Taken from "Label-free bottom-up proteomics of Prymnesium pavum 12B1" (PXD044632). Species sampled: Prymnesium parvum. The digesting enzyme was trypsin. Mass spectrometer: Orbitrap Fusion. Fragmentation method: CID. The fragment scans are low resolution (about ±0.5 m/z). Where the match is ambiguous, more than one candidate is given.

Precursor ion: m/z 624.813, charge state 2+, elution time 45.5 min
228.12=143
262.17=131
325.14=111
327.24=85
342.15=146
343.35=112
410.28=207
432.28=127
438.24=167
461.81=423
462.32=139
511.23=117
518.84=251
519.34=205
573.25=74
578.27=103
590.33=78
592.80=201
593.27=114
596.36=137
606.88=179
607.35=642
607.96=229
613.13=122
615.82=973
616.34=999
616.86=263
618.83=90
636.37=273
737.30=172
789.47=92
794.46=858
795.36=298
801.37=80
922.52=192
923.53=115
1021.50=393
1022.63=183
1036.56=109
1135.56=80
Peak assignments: y2 +DK = 262.17, y4 +GL = 432.28, y6 +GM[Oxidation] = 636.37, y7 +T = 737.30, y8 +G = 794.46, y11 +GGL = 1021.50, y11++ = 511.23, y12 +N = 1135.56, b2 +LN = 228.12, b4 +GG = 342.15, b4-NH3 = 325.14, b5-NH3 = 438.24, b7-NH3 = 596.36, parent-H2O++ = 615.82, y8 13C = 795.36, y11 13C = 1022.63
Best match: LNGGLGTGM[Oxidation]GLDK - 99%
Modified residues: oxidation on M9 | Chemical formula: C51H89N15O19S | Matched intensity: 46% | Cleavages seen: 8 of 12 | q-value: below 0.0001 | Protein's organism: Prymnesium parvum